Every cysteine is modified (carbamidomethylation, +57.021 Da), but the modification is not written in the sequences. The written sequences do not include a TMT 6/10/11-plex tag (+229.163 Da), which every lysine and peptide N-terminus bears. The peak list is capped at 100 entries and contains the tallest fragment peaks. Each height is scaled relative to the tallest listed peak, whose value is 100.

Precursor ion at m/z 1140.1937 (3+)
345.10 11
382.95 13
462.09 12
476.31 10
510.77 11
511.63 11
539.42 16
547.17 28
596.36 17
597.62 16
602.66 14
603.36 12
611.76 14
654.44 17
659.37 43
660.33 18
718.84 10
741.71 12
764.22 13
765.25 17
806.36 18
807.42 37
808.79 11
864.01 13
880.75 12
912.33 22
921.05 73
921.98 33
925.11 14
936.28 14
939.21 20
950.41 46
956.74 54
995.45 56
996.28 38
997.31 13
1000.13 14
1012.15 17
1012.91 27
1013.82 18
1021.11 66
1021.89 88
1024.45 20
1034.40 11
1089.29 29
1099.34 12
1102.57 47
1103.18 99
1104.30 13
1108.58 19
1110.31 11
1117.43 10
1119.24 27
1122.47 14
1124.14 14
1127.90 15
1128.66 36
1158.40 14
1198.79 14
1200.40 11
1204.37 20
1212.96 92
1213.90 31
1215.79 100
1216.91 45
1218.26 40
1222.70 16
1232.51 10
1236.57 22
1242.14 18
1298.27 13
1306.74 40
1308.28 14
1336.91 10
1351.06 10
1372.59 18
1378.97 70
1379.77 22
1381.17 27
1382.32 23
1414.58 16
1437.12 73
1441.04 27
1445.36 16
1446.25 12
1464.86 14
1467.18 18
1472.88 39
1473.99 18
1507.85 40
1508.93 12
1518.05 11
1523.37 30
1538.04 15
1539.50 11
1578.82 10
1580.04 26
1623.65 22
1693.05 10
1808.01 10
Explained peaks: 476.31 y4 | 547.17 y5 +A | 807.42 y7 +FL | 995.45 y9 +GM | 1215.79 y11 +GY | 1378.97 y12 +Y | 1507.85 y13 +E | 1578.82 y14 +A | 1808.01 y16 +DN | 1099.34 y19++ +LFE | 1441.04 y26++ | 1538.04 y28++ +GH | 345.10 b1 +D | 539.42 b3 +GH | 596.36 b4 +G | 382.95 b6++ +PA | 950.41 b7 +W | 1222.70 b10 +ANS | 611.76 b10++ | 806.36 b13++ +LFE | 864.01 b14++ +D | 921.05 b15++ +N | 956.74 b16++ +A | 1021.11 b17++ +E | 1102.57 b18++ +Y | 1212.96 b20++ +GY | 1306.74 b22++ +GM | 1437.12 b24++ +FL | 1464.86 b12-H2O | 1012.15 b17-H2O++ | 996.28 y9 iso1 | 1216.91 y11 iso1 | 1379.77 y12 iso1 | 1508.93 y13 iso1
Top hit: DGHGPAWANSLFEDNAEYGYGMFLATAQ(deam)R
Probability: 85%
Modified residues: deamidation on Q28
Formula: C150[13C]4H217N38[15N]O48S
Theoretical neutral mass: 3417.5563 Da
Precursor error: +0.9 ppm
Explained intensity: 47%
Cleavages seen: 16 of 28

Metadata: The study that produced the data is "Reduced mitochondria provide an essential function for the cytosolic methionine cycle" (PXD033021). Species: Paratrimastix pyriformis. Cleavage enzyme: trypsin. Mass spectrometer: Orbitrap Fusion. Fragmentation method: CID. MS2 resolution: low (0.5 m/z tolerance).